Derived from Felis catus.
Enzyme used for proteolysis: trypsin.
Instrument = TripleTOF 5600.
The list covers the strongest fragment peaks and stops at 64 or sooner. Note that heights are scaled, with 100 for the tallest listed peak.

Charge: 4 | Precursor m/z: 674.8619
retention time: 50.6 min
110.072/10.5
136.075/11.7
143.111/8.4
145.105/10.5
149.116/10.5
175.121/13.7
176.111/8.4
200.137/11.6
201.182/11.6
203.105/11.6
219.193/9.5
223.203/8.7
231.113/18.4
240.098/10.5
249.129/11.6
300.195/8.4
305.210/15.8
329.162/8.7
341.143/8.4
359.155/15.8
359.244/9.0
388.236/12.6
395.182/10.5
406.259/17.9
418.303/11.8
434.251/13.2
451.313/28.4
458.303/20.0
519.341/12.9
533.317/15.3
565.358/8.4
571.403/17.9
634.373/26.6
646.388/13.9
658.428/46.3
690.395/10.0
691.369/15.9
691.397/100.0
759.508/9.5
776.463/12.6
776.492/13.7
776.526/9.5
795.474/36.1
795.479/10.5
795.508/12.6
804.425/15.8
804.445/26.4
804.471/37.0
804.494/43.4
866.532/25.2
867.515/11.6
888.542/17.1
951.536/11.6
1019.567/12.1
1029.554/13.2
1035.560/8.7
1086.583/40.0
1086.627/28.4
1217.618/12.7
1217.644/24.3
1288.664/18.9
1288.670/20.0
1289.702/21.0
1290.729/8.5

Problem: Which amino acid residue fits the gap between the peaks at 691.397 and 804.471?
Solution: Gap 113.074: leucine or isoleucine (L/I), residue mass 113.084.

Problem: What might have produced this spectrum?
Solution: [iTRAQ8plex]-TLDGIFTEQVAMGYAHSLVIAR
Estimated confidence: firm

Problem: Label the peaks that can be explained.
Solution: y(1) +R = 175.121 | y(3) +IA = 359.244 | y(4) +V = 458.303 | y(5) +L = 571.403 | y(6) +S = 658.428 | y(7) +H = 795.479 | y(8) +A = 866.532 | y(11) +MGY = 1217.644 | y(12) +A = 1288.670 | b(1) +[iTRAQ8plex]-T = 406.259 | b(2) +L = 519.341 | b(3) +D = 634.373 | b(4) +G = 691.397 | b(5) +I = 804.471 | b(6) +F = 951.536 | internal-TEQ-H2O = 341.143 | internal-TEQ = 359.155 | imm H = 110.072 | imm Y = 136.075 | cleaved tag = 305.210

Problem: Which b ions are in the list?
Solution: b1, b2, b3, b4, b5 and b6.

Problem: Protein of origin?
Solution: Regulator of chromosome condensation 2 (RCC2, A0ABI8AE57), residues 508 to 529.

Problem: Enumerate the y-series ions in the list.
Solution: y1, y3, y4, y5, y6, y7, y8, y11 and y12.